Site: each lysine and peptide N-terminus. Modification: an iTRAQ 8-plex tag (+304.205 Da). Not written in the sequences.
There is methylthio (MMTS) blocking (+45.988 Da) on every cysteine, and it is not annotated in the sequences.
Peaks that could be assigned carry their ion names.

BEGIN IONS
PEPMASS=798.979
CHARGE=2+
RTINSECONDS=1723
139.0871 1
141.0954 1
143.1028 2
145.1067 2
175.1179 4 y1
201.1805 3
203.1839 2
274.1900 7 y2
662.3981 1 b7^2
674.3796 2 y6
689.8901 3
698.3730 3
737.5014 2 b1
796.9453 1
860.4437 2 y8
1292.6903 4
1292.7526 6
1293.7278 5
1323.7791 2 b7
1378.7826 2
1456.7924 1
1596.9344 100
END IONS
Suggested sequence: KGEITGEVR
Reliability: 55%
Lower-ranked matches: KGELTGEVR (30%)
These differ only by I and L, which have the same mass.

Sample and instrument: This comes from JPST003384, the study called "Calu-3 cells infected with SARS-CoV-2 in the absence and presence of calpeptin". Sample origin: Homo sapiens. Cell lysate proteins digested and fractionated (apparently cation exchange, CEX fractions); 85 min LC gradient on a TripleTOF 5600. Sample details: strain: Calu-3; material: cells. The proteins were cleaved with trypsin. The experiment used TripleTOF 5600 as its mass spectrometer.